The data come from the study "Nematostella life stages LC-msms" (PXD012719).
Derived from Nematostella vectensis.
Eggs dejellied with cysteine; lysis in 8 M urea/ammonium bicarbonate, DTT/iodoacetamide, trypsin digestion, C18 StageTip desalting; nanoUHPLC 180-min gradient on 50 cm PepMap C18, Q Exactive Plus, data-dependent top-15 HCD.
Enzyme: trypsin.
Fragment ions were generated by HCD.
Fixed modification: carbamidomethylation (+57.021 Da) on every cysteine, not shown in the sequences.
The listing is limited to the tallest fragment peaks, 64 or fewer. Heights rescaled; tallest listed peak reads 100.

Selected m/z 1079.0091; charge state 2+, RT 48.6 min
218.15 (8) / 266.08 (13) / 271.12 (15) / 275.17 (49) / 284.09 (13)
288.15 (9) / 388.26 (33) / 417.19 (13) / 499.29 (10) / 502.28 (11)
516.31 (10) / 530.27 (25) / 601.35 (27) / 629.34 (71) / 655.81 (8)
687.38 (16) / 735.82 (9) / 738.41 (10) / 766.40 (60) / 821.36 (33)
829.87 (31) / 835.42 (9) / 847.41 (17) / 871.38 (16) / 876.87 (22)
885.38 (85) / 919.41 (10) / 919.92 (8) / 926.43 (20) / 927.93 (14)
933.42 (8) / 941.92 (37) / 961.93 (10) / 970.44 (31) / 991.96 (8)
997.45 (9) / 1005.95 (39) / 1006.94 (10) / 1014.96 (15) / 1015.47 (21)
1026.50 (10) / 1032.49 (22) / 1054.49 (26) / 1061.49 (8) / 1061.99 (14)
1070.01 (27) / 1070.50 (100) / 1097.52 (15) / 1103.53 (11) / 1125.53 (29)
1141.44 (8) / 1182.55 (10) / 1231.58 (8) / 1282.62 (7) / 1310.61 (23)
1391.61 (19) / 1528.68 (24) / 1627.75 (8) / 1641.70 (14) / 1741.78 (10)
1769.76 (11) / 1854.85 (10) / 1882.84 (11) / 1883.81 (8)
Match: MREIVHCQAGQCGNQIGAK
Est. probability: 99%
Alternative assignments: none
Modified residues: only the fixed ones | Calculated mass: 2156.0037 Da | Precursor mass error: -0.0 ppm | Matched intensity: 84% | Backbone bonds with an ion: 16 of 18 | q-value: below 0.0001 | Observed mass: 2156.004 Da | Order taken from the database: M1-R2, G13-N14
Identified fragments: {"218.15": "y2", "271.12": "b2-NH3", "275.17": "y3", "288.15": "b2", "388.26": "y4", "417.19": "b3", "499.29": "y5-NH3", "502.28": "a4", "516.31": "y5", "530.27": "b4", "601.35": "a5", "629.34": "b5", "655.81": "b11²⁺", "687.38": "y7", "735.82": "b12²⁺", "738.41": "a6", "766.40": "b6", "821.36": "b14²⁺", "847.41": "y8", "876.87": "b15-NH3²⁺", "885.38": "b15²⁺", "926.43": "b7", "933.42": "b16-NH3²⁺", "941.92": "b16²⁺", "961.93": "b17-NH3²⁺", "970.44": "b17²⁺", "997.45": "b18-NH3²⁺", "1005.95": "b18²⁺", "1015.47": "y10-NH3", "1026.50": "a8", "1032.49": "y10", "1054.49": "b8", "1070.01": "parent-H2O²⁺", "1070.50": "parent-NH3²⁺", "1103.53": "y11", "1125.53": "b9", "1182.55": "b10", "1231.58": "y12", "1282.62": "a11", "1310.61": "b11", "1391.61": "y13", "1528.68": "y14", "1627.75": "y15", "1641.70": "b14", "1741.78": "a15", "1769.76": "b15", "1854.85": "a16", "1882.84": "b16"}